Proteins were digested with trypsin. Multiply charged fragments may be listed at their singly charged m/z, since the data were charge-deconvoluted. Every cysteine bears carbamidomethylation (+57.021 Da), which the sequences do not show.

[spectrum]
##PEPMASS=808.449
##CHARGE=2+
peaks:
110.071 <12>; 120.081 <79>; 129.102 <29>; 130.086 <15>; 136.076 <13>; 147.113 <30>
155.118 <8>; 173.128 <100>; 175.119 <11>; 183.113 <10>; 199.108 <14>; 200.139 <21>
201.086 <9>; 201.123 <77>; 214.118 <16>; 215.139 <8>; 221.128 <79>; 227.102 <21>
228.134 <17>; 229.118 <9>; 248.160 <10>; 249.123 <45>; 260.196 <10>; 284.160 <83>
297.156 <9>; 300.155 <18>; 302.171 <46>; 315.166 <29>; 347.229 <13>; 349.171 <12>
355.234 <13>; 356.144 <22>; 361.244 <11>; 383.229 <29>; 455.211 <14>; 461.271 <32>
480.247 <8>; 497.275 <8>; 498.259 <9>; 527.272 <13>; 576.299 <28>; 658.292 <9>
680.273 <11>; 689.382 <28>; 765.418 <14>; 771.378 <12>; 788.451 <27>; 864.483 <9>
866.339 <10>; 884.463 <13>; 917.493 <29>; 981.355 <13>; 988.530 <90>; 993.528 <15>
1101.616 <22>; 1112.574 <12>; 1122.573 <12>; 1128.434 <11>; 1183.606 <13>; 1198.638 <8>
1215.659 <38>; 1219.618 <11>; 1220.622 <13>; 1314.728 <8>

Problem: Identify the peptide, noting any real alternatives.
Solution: SLTVNIAEVLDNSIK, probability 0.99

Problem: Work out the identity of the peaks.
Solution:
ion	m/z
y1-H2O	129.102
y1-NH3	130.086
y1	147.113
a2	173.128
b2-H2O	183.113
internal NI-CO	200.139
internal AE	201.086
b2	201.123
internal VN	214.118
internal LT	215.139
internal NI	228.134
internal EV	229.118
y2	260.196
b3-H2O	284.160
internal TVN-H2O	297.156
internal AEV	300.155
b3	302.171
internal TVN	315.166
y3	347.229
b4-H2O	383.229
y4	461.271
b5-H2O	497.275
b5-NH3	498.259
y5	576.299
y6	689.382
y7	788.451
y8	917.493
y9	988.530
y10	1101.616
y11-NH3	1198.638
y11	1215.659
y12	1314.728

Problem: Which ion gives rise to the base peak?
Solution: Ion: a2. m/z: 173.128. Corresponds to the first 2 residues (SL), charge 1+, minus CO.

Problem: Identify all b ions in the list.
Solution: b2 and b3.

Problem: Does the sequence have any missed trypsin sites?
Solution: The peptide contains none.

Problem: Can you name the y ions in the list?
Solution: y1, y2, y3, y4, y5, y6, y7, y8, y9, y10, y11 and y12.